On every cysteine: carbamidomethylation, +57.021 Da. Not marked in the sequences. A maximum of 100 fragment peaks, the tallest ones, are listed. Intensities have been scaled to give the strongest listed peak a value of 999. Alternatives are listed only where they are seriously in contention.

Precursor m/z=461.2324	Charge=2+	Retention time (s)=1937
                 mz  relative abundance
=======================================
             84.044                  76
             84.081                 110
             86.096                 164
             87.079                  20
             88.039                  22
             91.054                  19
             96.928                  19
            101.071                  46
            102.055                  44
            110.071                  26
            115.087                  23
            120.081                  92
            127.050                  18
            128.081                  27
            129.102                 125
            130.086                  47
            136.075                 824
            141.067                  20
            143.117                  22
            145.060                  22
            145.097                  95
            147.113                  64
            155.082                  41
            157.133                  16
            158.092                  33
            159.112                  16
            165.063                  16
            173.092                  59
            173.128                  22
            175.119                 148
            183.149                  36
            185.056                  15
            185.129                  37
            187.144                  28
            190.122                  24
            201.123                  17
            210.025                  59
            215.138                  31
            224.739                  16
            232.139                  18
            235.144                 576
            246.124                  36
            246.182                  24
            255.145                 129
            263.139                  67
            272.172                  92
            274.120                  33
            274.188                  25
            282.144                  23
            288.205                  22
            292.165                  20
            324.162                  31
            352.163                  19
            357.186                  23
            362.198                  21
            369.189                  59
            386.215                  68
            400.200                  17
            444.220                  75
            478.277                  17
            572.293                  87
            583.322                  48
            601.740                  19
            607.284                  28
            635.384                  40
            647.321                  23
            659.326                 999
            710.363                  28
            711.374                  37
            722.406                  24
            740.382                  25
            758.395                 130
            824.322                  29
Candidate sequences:
1. YVSWNPR [confident, 99%]
Modified residues: none | Elemental formula: C43H60N12O11 | Calculated monoisotopic mass: 920.4505 Da | Error: -0.2 ppm | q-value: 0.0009 | Protein match: Uncharacterized protein (KIW84_031725, A0A9D4XRE4) | Species: Pisum sativum | Order taken from the database: none
Annotation:
immonium Y: 136.075
y1-NH3: 158.092
y1: 175.119
a2: 235.144
int. SW-CO: 246.124
y2-NH3: 255.145
b2: 263.139
y2: 272.172
int. SW: 274.120
y3-NH3: 369.189
y3: 386.215
y4: 572.293
y5: 659.326
y6-H2O: 740.382
y6: 758.395

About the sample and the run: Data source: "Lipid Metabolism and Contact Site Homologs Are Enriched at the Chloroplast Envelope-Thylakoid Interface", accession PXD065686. The biological material was derived from Lathyrus oleraceus. The sample: material: chloroplast membrane fraction; extract: sucrose gradient membrane fraction, in-gel tryptic digest. The protein sample was treated with trypsin for digestion. Acquisition was done on Orbitrap Eclipse.